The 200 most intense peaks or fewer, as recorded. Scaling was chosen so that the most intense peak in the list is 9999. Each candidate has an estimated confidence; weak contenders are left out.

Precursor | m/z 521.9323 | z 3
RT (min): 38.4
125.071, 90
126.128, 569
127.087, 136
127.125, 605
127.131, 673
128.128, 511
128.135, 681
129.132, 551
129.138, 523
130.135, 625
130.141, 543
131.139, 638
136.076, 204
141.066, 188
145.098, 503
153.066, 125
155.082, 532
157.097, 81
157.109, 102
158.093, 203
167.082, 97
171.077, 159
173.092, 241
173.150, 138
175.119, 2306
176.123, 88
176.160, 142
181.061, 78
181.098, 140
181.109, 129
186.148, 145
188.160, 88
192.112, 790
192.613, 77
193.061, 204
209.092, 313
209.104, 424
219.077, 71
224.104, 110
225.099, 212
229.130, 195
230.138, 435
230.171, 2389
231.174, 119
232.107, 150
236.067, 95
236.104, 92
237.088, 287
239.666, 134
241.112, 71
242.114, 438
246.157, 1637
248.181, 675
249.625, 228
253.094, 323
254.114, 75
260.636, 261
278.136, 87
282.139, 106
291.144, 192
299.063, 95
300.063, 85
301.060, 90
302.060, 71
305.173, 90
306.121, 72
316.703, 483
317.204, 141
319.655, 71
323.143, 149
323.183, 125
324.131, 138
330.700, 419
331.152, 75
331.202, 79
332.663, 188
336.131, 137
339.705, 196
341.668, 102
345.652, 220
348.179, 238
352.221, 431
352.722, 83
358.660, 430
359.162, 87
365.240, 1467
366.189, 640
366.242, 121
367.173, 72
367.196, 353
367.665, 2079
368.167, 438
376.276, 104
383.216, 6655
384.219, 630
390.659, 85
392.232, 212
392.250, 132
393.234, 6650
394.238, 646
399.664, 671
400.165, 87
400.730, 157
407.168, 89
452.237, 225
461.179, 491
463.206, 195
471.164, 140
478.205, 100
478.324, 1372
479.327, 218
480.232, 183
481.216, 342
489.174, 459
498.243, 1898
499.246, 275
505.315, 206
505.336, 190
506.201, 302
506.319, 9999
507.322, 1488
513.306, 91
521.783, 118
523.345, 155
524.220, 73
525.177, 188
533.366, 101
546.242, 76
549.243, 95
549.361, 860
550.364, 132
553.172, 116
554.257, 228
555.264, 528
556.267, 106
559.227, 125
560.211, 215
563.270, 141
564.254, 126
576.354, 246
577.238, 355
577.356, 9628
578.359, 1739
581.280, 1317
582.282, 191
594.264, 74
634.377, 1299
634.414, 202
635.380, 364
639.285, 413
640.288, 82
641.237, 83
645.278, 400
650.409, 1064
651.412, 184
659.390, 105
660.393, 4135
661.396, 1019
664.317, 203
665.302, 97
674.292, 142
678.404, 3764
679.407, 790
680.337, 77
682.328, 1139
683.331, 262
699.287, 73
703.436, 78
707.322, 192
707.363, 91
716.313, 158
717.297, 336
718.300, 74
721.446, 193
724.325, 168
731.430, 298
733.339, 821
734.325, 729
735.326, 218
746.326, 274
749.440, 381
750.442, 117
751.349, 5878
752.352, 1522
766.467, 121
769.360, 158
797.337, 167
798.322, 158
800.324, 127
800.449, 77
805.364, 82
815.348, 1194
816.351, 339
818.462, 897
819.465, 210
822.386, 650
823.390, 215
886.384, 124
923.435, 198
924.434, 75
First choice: [TMT6plex]-YLATAS[Dehydrated]TM[Oxidation]DHAR
Confidence: high, 85%
Also possible: nothing close
Bond coverage: 11 of 11 | Precursor neutral mass: 1562.775 Da | Stretches of unproven order: none
Marked peaks: 126.128 tag reporter | 127.125 tag reporter | 127.131 tag reporter | 128.128 tag reporter | 128.135 tag reporter | 129.132 tag reporter | 129.138 tag reporter | 130.135 tag reporter | 130.141 tag reporter | 131.139 tag reporter | 136.076 immonium Y | 141.066 internal AS[Dehydrated] | 145.098 internal AT-CO | 153.066 internal S[Dehydrated]T-H2O | 155.082 internal AT-H2O | 157.109 y1-H2O | 158.093 y1-NH3 | 171.077 internal S[Dehydrated]T | 173.092 internal AT | 175.119 y1 | 176.123 y1 iso1 | 181.109 internal HA-CO | 192.112 y3 2+ | 192.613 y3 2+ iso1 | 209.104 internal HA | 224.104 internal TAS[Dehydrated]-H2O | 225.099 internal DH-CO | 229.130 y2-NH3 | 230.171 cleaved tag | 231.174 cleaved tag iso1 | 241.112 y4-NH3 2+ | 242.114 internal TAS[Dehydrated] | 246.157 y2 | 249.625 y4 2+ | 253.094 internal DH | 291.144 y5-CH4SO 2+ | 323.143 y5 2+ | 324.131 internal DHA | 365.240 a1 | 366.189 y3-NH3 | 366.242 a1 iso1 | 367.196 y3-NH3 iso1 | 383.216 y3 | 384.219 y3 iso1 | 393.234 b1 | 394.238 b1 iso1 | 399.664 y7-NH3 2+ | 400.165 y7-NH3 2+ iso1 | 471.164 internal M[Oxidation]DHA | 478.324 a2 | 479.327 a2 iso1 | 480.232 y4-H2O | 481.216 y4-NH3 | 498.243 y4 | 499.246 y4 iso1 | 506.319 b2 | 507.322 b2 iso1 | 549.361 a3 | 550.364 a3 iso1 | 577.356 b3 | 578.359 b3 iso1 | 581.280 y5-CH4SO | 582.282 y5-CH4SO iso1 | 645.278 y5 | 650.409 a4 | 651.412 a4 iso1 | 660.393 b4-H2O | 661.396 b4-H2O iso1 | 678.404 b4 | 679.407 b4 iso1 | 682.328 y6-CH4SO | 683.331 y6-CH4SO iso1 | 721.446 a5 | 731.430 b5-H2O | 746.326 y6 | 749.440 b5 | 750.442 b5 iso1 | 751.349 y7-CH4SO | 752.352 y7-CH4SO iso1 | 797.337 y7-H2O | 798.322 y7-NH3 | 800.449 b6-H2O | 815.348 y7 | 816.351 y7 iso1 | 818.462 b6 | 819.465 b6 iso1 | 822.386 y8-CH4SO | 823.390 y8-CH4SO iso1 | 886.384 y8 | 923.435 y9-CH4SO | 924.434 y9-CH4SO iso1

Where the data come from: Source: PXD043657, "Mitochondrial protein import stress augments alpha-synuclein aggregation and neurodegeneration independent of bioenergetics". The sample under study is from Mus musculus. Cleavage enzyme: trypsin. Mass spectrometer: Orbitrap Fusion Lumos.